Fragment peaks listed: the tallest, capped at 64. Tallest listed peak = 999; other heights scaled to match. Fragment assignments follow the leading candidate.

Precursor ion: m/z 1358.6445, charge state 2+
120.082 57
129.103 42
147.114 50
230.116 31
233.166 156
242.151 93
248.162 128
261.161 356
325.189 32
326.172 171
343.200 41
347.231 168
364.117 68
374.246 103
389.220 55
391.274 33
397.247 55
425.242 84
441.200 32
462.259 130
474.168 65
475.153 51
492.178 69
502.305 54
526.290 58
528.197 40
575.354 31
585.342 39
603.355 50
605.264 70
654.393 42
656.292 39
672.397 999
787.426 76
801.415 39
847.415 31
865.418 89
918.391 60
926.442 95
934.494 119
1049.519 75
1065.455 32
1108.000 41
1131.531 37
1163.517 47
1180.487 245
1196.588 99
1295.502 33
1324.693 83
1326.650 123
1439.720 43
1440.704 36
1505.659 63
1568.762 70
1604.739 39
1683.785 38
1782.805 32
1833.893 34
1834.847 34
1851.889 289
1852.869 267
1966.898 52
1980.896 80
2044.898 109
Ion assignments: 147.114: y1, 248.162: y2, 347.231: y3, 462.259: y4, 672.397: y6, 787.426: y7, 934.494: y8, 1049.519: y9, 1196.588: y10, 1324.693: y11, 1439.720: y12, 1568.762: y13, 1683.785: y14, 1851.889: y16, 926.442: y16^2+, 1966.898: y17, 1108.000: y19^2+, 261.161: b2, 374.246: b3, 502.305: b4, 603.355: b5, 865.418: b7, 1782.805: b15, 2044.898: b17, 129.103: y1-18, 654.393: y6-18, 1834.847: y16-17, 1163.517: y20-17^2+, 585.342: b5-18, 801.415: b7-64, 847.415: b7-18, 1980.896: b17-64, 233.166: a2, 1326.650: precursor-64^2+, 230.116: int(QT), 242.151: int(IQ), 325.189: int(IQT-18), 326.172: int(DPL), 343.200: int(IQT), 364.117: int(TM[+15.9949]D), 389.220: int(FIQ), 425.242: int(PLDV), 441.200: int(DPLD), 492.178: int(QTM[+15.9949]D), 526.290: int(PLDVT), 528.197: int(PADED), 656.292: int(PADEDK), 120.082: imm(F)
Possible sequences: {"LFIQTM[+15.9949]DPADEDKFDFDPLDVTK": "99%"}
PTMs: oxidation on M6 | Theoretical neutral mass: 2715.2626 Da | Precursor mass error: +4.4 ppm | Share of listed intensity explained: 81% | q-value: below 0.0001 | Residues the ladder does not order: L1-F2, P8-A9, P18-L19

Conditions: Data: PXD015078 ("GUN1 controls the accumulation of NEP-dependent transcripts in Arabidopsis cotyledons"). Biological source: Arabidopsis thaliana. The enzyme used for digestion was trypsin. Which instrument? Q Exactive.